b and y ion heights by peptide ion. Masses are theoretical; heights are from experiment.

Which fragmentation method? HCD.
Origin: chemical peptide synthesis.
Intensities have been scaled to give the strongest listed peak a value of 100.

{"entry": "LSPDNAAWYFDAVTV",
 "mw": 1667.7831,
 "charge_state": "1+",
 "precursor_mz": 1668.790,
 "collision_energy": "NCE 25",
 "mz": [669.320,855.400,1018.463,1165.531,1280.558,1351.595,1450.664,1468.674],
 "intensity": [30,86,67,57,24,89,100,29],
 "ann": ["b7","b8","b9","b10","b11","b12","b13","y13"]}

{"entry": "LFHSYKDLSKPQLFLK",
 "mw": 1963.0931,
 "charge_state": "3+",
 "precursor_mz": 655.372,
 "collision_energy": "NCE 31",
 "mz": [147.113,204.136,260.197,261.160,373.234,398.219,407.265,437.281,485.251,520.349,537.340,546.280,610.327,648.408,658.900,722.883,745.461,776.409,779.425,783.948,852.478,852.959,873.556,891.436,960.588,1004.520,1091.552,1188.699],
 "intensity": [81,8,21,19,9,39,16,6,8,8,14,7,13,6,13,23,100,13,16,33,28,29,12,16,6,9,12,6],
 "ann": ["y1","y3++","y2","b2","y6++","b3","y3","y7++","b4","y4","y9++","b9++","b10++","y5","y11++","b12++","y6","b6","b13++","y13++","y14++","b14++","y7","b7","y8","b8","b9","y10"]}

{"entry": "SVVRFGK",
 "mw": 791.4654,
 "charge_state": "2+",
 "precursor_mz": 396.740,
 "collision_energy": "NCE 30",
 "mz": [147.113,187.108,204.134,303.690,351.203,353.224,442.277,507.304,589.346,606.372,646.367,705.441],
 "intensity": [8,18,4,4,5,11,5,14,15,100,8,6],
 "ann": ["y1","b2","y2","y5++","y3","y6++","b4","y4","b5","y5","b6","y6"]}

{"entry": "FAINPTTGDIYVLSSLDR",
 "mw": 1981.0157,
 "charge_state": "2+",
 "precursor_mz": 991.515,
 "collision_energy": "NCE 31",
 "mz": [175.119,219.113,290.146,332.197,403.230,446.240,490.262,543.293,577.294,644.340,690.378,720.372,745.388,768.899,789.446,825.920,917.436,952.510,1030.520,1065.594,1180.621,1237.642,1338.690,1439.738,1492.768,1536.790,1650.833,1763.917],
 "intensity": [28,73,5,25,2,16,13,1,31,1,35,2,2,25,26,4,2,49,2,32,17,52,38,23,2,100,18,2],
 "ann": ["y1","b2","y2","b3","y3","b4","y4","b5","y5","b6","y6","y13++","b7","y14++","y7","y15++","b9","y8","b10","y9","y10","y11","y12","y13","b14","y14","y15","y16"]}

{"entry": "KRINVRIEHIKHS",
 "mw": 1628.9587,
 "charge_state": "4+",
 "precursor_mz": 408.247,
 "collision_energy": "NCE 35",
 "mz": [106.050,242.648,243.109,256.505,285.203,311.177,337.214,371.204,382.900,384.254,420.595,440.796,449.261,463.293,484.288,501.295,505.317,508.979,510.291,573.846,630.388,694.436],
 "intensity": [50,19,57,2,3,10,2,27,19,9,2,4,4,13,19,3,100,7,2,85,35,38],
 "ann": ["y1","y4++","y2","b6+++","b2","y5++","b8+++","y3","b9+++","b6++","b10+++","b7++","y11+++","b11+++","y4","y12+++","b8++","b12+++","y8++","b9++","b10++","b11++"]}

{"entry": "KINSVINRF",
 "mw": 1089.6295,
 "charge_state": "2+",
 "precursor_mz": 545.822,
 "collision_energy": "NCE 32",
 "mz": [166.086,242.186,356.229,436.230,463.283,542.330,549.314,648.383,735.415,849.458,962.542],
 "intensity": [4,6,2,6,2,2,17,11,20,100,43],
 "ann": ["y1","b2","b3","y3","b8++","b5","y4","y5","y6","y7","y8"]}

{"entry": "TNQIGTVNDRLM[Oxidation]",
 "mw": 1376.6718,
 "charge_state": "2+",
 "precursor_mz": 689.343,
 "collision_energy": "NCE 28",
 "mz": [166.053,216.098,279.137,344.156,435.238,457.241,514.262,550.265,581.798,615.310,638.819,664.308,714.378,763.377,864.424,921.446,1034.530,1099.549,1162.589,1212.633],
 "intensity": [7,16,3,59,5,15,1,5,7,2,1,25,1,15,13,100,31,1,6,1],
 "ann": ["y1","b2","y2","b3","y3","b4","b5","y4","y10++","b6","y11++","y5","b7","y6","y7","y8","y9","b10","y10","b11"]}

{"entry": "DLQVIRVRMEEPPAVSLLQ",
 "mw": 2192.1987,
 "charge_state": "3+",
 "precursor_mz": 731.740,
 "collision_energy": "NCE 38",
 "mz": [147.076,229.118,260.160,357.177,456.245,620.845,685.361,733.893,817.938,867.472,910.988,953.530,967.530],
 "intensity": [100,50,26,5,4,8,47,20,65,22,55,58,21],
 "ann": ["y1","b2","y2","b3","b4","b10++","y12++","b12++","b14++","b15++","b16++","y9","b17++"]}